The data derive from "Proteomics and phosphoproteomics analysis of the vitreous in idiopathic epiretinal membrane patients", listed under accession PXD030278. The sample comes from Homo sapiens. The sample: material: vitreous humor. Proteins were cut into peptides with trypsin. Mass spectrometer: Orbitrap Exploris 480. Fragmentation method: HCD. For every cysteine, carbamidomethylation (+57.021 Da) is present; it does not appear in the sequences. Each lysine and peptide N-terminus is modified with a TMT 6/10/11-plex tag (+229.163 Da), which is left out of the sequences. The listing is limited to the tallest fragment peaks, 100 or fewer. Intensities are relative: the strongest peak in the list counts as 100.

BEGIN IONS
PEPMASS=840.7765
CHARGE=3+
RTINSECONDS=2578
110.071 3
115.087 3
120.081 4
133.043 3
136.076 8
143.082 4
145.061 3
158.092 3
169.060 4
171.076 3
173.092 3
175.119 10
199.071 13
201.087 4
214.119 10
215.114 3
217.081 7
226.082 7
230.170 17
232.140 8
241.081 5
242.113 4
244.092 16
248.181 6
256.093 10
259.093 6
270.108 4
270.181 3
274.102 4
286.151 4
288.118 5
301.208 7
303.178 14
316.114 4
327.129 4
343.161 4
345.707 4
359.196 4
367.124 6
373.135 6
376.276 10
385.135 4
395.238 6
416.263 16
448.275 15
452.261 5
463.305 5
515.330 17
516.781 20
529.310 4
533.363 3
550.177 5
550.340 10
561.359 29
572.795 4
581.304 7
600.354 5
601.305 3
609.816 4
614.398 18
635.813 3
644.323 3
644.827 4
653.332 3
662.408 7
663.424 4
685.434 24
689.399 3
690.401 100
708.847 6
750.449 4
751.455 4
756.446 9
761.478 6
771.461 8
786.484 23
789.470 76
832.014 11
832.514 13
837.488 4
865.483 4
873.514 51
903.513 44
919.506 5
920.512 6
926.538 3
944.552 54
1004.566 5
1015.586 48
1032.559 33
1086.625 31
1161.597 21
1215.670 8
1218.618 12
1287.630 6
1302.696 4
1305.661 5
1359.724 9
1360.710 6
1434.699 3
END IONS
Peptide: AFLEVNEEGSEAAASTAVVIAGR
Estimated confidence: secure
Mods: only the fixed ones; Chemical formula: C106[13C]4H179N28[15N]O38; Error: +0.3 ppm; Source protein: Antithrombin-III (SERPINC1, P01008); Residues: 403-425; Observed mass: 2519.308 Da; Order not fixed by the main ion series: none
Annotated peaks:
115.087 → internal AA-CO
120.081 → immonium F
143.082 → internal AA
145.061 → internal GS
158.092 → y1-NH3
173.092 → internal TA
175.119 → y1
199.071 → internal SE-H2O
201.087 → internal EA
214.119 → internal VN
215.114 → y2-NH3
217.081 → internal SE
226.082 → internal NE-H2O
230.170 → cleaved tag
232.140 → y2
241.081 → internal EE-H2O
244.092 → internal NE
256.093 → internal EGS-H2O
259.093 → internal EE
270.108 → internal SEA-H2O
270.181 → internal AVV
274.102 → internal EGS
286.151 → y3-NH3
288.118 → internal SEA
301.208 → b1
303.178 → y3
316.114 → internal EEG
343.161 → internal EVN
373.135 → internal NEE
416.263 → y4
448.275 → b2
515.330 → y5
533.363 → a3
561.359 → b3
614.398 → y6
662.408 → a4
685.434 → y7
690.401 → b4
761.478 → a5
771.461 → b5-H2O
786.484 → y8
789.470 → b5
873.514 → y9
903.513 → b6
926.538 → y10-H2O
944.552 → y10
1004.566 → a7
1015.586 → y11
1032.559 → b7
1086.625 → y12
1161.597 → b8
1215.670 → y13
1218.618 → b9
1287.630 → b10-H2O
1302.696 → y14
1305.661 → b10
1359.724 → y15
1434.699 → b11